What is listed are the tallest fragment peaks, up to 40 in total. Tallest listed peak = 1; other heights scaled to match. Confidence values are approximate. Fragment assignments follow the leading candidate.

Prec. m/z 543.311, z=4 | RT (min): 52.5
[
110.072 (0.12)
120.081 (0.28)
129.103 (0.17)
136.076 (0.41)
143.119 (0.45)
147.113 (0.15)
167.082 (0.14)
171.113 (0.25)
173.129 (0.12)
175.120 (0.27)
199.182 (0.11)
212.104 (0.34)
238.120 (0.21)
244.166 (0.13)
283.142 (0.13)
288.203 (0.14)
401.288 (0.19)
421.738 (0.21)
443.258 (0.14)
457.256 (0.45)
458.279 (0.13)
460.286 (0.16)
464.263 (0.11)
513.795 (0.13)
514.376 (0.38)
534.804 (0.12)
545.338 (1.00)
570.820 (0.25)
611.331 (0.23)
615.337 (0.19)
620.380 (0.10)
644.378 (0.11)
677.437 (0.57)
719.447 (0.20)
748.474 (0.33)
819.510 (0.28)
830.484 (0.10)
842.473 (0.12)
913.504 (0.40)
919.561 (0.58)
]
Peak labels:
- 175.120: y1
- 288.203: y2
- 401.288: y3
- 514.376: y4
- 677.437: y5
- 748.474: y6
- 819.510: y7
- 615.337: b5
- 842.473: b8
- 421.738: b8^2
- 913.504: b9
- 457.256: b9^2
- 513.795: b10^2
- 570.820: b11^2
- 143.119: internal-LG-CO
- 171.113: internal-LG
- 212.104: internal-NP
- 283.142: internal-PNA
- 110.072: imm H
- 136.076: imm Y
Candidate peptides:
1. NLHHILGGALNPNAAYLIIR, probability 50%
2. NLHHILGGAINPNAAYLIIR, probability 50%
I/L variants: identical fragment masses.
Measured neutral mass: 2169.215 Da

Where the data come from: Protein cleavage by trypsin. Note that fragmentation was by HCD.